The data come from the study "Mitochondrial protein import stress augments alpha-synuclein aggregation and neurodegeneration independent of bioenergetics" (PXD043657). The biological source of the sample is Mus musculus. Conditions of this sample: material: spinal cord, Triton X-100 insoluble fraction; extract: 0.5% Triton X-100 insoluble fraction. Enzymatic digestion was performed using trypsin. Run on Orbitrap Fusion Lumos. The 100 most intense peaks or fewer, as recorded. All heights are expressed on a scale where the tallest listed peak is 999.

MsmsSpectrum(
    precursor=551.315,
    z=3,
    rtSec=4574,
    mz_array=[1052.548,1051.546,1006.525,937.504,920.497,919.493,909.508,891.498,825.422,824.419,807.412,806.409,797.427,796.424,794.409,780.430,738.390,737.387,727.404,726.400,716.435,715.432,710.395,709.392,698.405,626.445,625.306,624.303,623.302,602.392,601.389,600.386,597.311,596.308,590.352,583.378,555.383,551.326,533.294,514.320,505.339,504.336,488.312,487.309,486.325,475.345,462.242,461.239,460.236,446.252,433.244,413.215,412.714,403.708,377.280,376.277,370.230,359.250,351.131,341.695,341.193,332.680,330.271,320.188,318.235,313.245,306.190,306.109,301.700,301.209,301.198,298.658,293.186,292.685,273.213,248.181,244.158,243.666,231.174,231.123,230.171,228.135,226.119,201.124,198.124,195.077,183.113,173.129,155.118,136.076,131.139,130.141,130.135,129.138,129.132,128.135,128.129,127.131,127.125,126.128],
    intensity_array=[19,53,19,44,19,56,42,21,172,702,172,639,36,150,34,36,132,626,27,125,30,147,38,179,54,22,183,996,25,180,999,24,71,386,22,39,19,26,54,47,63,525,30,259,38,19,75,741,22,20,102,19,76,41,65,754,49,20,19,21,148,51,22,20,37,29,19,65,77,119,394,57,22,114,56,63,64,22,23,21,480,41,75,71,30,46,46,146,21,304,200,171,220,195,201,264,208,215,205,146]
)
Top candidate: (tmt)-AC(cam)YLSINPQK(tmt), very high, 99%
Modified residues: a TMT 6/10/11-plex tag on the N-terminus, carbamidomethylation on C2 and a TMT 6/10/11-plex tag on K10
Calculated monoisotopic mass: 1650.9169 Da
Bonds covered: 9 of 9
Measured neutral mass: 1650.923 Da
Order not shown by the fragments: none
Interpreted peaks: y(1) +K(tmt) (376.277), y(2) +Q (504.336), y(3) +P (601.389), y(3) 2+ (301.198), y(4) +N (715.432), b(1) +(tmt)-A (301.209), b(2) +C(cam) (461.239), b(3) +Y (624.303), b(4) +L (737.387), b(5) +S (824.419), b(6) +I (937.504), b(7) +N (1051.546), y(1)-NH3 (359.250), y(2)-H2O (486.325), y(2)-NH3 (487.309), y(2)-NH3 2+ (244.158), y(3)-H2O (583.378), y(3)-NH3 2+ (292.685), y(4)-NH3 (698.405), b(5)-H2O (806.409), b(6)-H2O (919.493), a(1) (273.213), a(2) (433.244), a(3) (596.308), a(4) (709.392), a(5) (796.424), a(6) (909.508), int. LS-CO (173.129), int. LS-H2O (183.113), int. PQ-CO (198.124), int. LS (201.124), int. PQ (226.119), int. IN (228.135), Imm-Y (136.076), cleaved tag (230.171), reporter ion (126.128), reporter ion (127.125), reporter ion (127.131), reporter ion (128.129), reporter ion (128.135), reporter ion (129.132), reporter ion (129.138), reporter ion (130.135), reporter ion (130.141), reporter ion (131.139), cleaved tag isotope (231.174), y(3)-NH3 2+ isotope (293.186), y(3) 2+ isotope (301.700), y(1) isotope (377.280), b(2) isotope (462.242), y(2)-NH3 isotope (488.312), y(2) isotope (505.339), a(3) isotope (597.311), y(3) isotope (602.392), b(3) isotope (625.306), a(4) isotope (710.395), y(4) isotope (716.435), b(4) isotope (738.390), a(5) isotope (797.427), b(5)-H2O isotope (807.412), b(5) isotope (825.422), b(6)-H2O isotope (920.497), b(7) isotope (1052.548)